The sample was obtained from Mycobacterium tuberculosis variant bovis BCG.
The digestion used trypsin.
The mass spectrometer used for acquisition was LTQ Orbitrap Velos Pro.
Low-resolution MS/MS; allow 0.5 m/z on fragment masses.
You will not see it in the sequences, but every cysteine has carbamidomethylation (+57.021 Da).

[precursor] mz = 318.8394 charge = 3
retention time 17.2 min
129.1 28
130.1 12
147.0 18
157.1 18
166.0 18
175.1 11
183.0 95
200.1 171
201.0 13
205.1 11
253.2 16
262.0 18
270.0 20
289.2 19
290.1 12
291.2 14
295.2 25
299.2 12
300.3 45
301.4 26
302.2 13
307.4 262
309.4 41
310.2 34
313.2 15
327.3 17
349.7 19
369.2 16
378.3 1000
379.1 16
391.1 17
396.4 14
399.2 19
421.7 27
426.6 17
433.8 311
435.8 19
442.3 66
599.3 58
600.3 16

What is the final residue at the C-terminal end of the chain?
K = lysine.

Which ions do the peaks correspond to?
599.3 is y5, 300.3 is y5(2+), 378.3 is y7(2+) +GV, 442.3 is y8(2+) +Q, 295.2 is y8(3+), 200.1 is b2 +AQ, 183.0 is b2-NH3, 600.3 is y5 13C

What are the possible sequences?
* AQGVSIHDK | 0.99

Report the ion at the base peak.
m/z 378.3 is labelled y7(2+), which refers to the last 7 residues (GVSIHDK), charge 2+.

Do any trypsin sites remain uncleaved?
Missed sites: 0.

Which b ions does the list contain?
b2.